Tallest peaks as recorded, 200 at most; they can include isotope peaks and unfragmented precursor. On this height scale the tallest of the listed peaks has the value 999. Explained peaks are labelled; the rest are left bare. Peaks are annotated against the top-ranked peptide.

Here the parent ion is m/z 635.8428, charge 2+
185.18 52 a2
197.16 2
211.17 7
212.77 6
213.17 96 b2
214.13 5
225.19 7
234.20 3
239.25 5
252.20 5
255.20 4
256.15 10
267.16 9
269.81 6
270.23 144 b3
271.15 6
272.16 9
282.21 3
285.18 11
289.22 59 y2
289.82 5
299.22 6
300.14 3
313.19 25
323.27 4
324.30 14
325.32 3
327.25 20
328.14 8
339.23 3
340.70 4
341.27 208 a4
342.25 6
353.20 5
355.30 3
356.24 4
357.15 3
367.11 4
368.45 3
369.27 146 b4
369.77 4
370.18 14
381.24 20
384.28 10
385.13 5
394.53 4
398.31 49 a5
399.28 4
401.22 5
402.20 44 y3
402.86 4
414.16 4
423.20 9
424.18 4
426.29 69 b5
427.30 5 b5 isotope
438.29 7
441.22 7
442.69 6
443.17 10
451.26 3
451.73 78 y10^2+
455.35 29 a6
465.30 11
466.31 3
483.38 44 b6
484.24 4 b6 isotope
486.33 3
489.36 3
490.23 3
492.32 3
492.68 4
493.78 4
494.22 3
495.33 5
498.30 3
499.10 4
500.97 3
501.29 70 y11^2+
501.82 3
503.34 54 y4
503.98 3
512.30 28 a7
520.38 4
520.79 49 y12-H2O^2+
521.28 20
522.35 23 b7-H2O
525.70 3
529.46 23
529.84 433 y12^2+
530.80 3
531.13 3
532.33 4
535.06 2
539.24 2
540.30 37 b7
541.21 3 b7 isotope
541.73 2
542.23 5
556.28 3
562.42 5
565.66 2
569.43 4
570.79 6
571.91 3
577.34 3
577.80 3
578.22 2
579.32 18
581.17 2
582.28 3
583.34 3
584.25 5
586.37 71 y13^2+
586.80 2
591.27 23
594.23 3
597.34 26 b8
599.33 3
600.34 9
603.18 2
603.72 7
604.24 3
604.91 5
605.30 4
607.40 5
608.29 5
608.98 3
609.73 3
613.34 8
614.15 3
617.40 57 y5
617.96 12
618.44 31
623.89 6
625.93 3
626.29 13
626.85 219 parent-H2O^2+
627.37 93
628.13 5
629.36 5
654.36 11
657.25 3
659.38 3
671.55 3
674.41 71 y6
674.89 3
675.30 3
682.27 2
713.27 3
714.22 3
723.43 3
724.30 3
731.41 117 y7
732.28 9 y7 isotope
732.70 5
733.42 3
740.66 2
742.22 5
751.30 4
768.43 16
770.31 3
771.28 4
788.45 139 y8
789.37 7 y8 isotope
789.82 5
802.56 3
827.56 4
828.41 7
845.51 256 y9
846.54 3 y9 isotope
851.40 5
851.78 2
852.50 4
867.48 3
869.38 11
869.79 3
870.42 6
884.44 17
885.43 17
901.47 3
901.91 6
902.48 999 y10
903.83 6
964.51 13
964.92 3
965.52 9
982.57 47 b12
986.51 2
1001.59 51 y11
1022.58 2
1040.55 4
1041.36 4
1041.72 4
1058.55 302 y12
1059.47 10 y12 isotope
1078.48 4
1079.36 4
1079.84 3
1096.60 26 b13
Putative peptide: VIGVGGGGGNTLNR [0.99]
Elemental formula: C52H91N19O18 | Theoretical neutral mass: 1269.6789 Da | Intensity explained: 80% | Backbone bonds with an ion: 13 of 13 | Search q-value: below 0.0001 | Source protein: Plastid division protein FtsZ (AB1Y20_001386, A0AB34KD90) | Location: 66-79 | Observed mass: 1269.671 Da | Residues the ladder does not order: none

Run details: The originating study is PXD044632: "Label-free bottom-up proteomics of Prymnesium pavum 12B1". Species: Prymnesium parvum. Sample conditions: strain: 12B1; material: lyophilized cell pellet; extract: tryptic peptides (urea/SDS lysate). The proteins were cleaved with trypsin. Acquired on Orbitrap Fusion with CID. Fragments were measured at unit resolution, so match them within 0.5 m/z.